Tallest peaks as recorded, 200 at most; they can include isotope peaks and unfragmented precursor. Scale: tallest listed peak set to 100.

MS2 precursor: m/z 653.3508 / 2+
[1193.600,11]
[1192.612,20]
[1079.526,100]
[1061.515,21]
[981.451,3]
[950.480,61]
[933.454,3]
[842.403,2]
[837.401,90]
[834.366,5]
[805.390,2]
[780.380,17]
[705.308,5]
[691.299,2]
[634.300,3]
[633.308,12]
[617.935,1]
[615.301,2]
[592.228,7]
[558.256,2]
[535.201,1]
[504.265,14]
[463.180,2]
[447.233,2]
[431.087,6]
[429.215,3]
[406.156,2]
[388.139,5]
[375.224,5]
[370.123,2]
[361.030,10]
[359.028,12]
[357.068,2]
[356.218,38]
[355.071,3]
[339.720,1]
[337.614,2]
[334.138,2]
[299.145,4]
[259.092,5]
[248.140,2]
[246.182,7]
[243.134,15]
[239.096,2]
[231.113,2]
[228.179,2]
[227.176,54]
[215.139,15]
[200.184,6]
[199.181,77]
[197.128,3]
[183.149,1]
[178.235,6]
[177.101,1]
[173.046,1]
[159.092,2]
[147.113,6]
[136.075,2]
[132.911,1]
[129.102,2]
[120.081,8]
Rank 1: ILEIGFEEEVK [99%]
Monoisotopic mass: 1304.6864 Da | Share of listed intensity explained: 84% | Bond coverage: 10 of 10 | Neutral mass: 1304.687 Da | Residues whose order the peaks leave open: none
Peaks accounted for: [(147.113, "y1"), (246.182, "y2"), (375.224, "y3"), (504.265, "y4"), (633.308, "y5"), (780.380, "y6"), (837.401, "y7"), (950.480, "y8"), (1079.526, "y9"), (1192.612, "y10"), (227.176, "b2"), (356.218, "b3"), (129.102, "y1-H2O"), (615.301, "y5-H2O"), (933.454, "y8-NH3"), (1061.515, "y9-H2O"), (199.181, "a2"), (215.139, "internal-LE-CO"), (243.134, "internal-LE"), (259.092, "internal-EE"), (334.138, "internal-GFE"), (370.123, "internal-EEE-H2O"), (388.139, "internal-EEE"), (463.180, "internal-GFEE"), (535.201, "internal-FEEE"), (120.081, "immonium F"), (200.184, "a2 M+1"), (228.179, "b2 M+1")]

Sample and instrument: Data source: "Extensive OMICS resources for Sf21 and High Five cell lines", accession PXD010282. The study covers Spodoptera frugiperda and Trichoplusia ni. The sample: strain: High Five; material: cells; extract: tryptic peptides, high pH reversed-phase prefractionated; method: MaxQuant Andromeda peak list, HCD FTMS. The protease used was trypsin. Multiply charged fragments may be listed at their singly charged m/z, since the data were charge-deconvoluted.